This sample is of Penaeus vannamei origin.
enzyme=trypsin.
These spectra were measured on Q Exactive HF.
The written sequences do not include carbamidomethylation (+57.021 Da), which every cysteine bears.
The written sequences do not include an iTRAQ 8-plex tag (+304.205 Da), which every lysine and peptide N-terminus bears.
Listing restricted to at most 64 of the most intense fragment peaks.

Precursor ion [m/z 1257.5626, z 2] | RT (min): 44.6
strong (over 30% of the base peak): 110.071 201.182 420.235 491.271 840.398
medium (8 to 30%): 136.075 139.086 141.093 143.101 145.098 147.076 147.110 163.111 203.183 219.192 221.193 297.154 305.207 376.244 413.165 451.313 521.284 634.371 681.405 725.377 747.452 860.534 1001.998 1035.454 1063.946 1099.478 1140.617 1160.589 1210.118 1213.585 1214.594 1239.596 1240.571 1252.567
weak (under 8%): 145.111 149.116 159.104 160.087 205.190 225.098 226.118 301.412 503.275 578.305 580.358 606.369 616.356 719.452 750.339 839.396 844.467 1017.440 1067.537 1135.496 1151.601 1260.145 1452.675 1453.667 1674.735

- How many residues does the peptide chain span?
  Number of residues: 21.

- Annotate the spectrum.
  {"y1": 147.076, "y16": 1674.735, "b1": 376.244, "b2": 491.271, "b3": 578.305, "b4": 725.377, "b5": 840.398, "b9": 1252.567, "b11": 1452.675, "b16++": 1035.454, "b17++": 1063.946, "b18++": 1099.478, "int. DPEA": 413.165, "imm(H)": 110.071, "imm(Y)": 136.075, "b11 M+1": 1453.667}

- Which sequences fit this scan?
  1) ADSFDPEADLSHYSDDGAAVQ - 0.99

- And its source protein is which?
  Hemocyanin subunit L2 (C7M84_018733, A0A423SGU8), residues 365 to 385 (shared; other genes: 13).